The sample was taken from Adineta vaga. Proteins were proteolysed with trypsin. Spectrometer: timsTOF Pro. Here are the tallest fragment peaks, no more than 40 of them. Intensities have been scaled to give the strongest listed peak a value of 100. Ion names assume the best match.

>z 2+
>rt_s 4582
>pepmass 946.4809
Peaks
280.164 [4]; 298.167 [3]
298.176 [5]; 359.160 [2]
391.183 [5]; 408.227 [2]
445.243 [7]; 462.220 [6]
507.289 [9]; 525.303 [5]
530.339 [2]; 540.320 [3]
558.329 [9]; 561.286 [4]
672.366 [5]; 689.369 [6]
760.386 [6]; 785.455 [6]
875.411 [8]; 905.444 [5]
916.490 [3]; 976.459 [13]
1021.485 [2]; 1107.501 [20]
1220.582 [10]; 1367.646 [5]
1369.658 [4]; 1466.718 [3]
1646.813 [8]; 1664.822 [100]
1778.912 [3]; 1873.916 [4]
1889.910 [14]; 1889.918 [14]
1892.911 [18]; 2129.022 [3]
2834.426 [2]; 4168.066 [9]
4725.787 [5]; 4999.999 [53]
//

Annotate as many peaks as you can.
391.183: y3 +DEK; 462.220: y4 +A; 561.286: y5 +V; 760.386: y7 +AQ; 875.411: y8 +D; 976.459: y9 +T; 1107.501: y10 +M; 1220.582: y11 +L; 1367.646: y12 +F; 1466.718: y13 +V; 1664.822: y15 +PT; 525.303: b5; 672.366: b6 +F; 785.455: b7 +L; 916.490: b8 +M; 1646.813: y15-H2O; 408.227: b4-H2O; 507.289: b5-H2O; 280.164: internal PTV-H2O; 298.176: internal PTV; 445.243: internal PTVF; 558.329: internal PTVFL; 689.369: internal PTVFLM

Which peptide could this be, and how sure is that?
* NIPTVFLMTDAQVADEK (confident)

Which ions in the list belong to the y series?
y3, y4, y5, y7, y8, y9, y10, y11, y12, y13 and y15.

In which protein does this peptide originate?
AAA+ ATPase domain-containing protein (EDS130_LOCUS31296, A0A815EEB3, Adineta ricciae), residues 2892 to 2908; number of other genes with the same peptide: 10.

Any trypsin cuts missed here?
No site was missed.

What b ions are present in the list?
b5, b6, b7 and b8.